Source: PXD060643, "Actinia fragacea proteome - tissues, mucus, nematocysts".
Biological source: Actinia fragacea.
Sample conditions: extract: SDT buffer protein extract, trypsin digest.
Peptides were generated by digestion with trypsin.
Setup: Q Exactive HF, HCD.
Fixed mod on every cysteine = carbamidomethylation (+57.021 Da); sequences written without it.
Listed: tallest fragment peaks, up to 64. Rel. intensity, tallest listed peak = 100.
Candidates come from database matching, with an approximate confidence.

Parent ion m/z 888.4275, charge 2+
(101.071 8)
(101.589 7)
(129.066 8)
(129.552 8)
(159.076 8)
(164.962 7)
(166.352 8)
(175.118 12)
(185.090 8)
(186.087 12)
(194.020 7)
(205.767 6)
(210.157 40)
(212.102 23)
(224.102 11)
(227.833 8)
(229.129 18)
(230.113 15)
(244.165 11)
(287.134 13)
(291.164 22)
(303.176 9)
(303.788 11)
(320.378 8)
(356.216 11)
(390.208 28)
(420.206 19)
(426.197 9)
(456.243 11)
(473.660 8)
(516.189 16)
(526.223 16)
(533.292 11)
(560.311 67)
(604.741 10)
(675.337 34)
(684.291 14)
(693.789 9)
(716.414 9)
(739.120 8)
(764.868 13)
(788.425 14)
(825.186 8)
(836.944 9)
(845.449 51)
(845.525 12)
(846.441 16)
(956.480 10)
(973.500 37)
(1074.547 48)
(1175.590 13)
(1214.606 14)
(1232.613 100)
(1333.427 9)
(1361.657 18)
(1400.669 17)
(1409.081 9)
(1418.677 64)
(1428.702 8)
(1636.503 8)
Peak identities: y1 175.12; y2 303.18; y3 390.21; y5 560.31; y6 675.34; y7 788.43; y8 845.45; y9 973.50; y10 1074.55; y11 1175.59; y12 1232.61; y13 1361.66; y14 1418.68; b2 129.07; b3 230.11; y9-NH3 956.48; y12-H2O 1214.61; y14-H2O 1400.67; y15-H2O++ 764.87; b3-H2O 212.10; b6-H2O 526.22; b8-H2O 684.29; a2 101.07; GT internal 159.08; QG internal 186.09; GTQ internal 287.13
Call: AGTQGEGTTQGLDGLSQR (0.99)
Mods: none | Molecular formula: C70H118N24O30 | Calculated mass: 1774.8446 Da | Precursor error: -2.3 ppm | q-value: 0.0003 | Protein match: Fructose-bisphosphate aldolase (LOC116288771, A0A6P8H7K2) | Measured neutral mass: 1774.840 Da | Cleavage: one end was not made by the enzyme | Residues the ladder does not order: A1-G2, G14-L15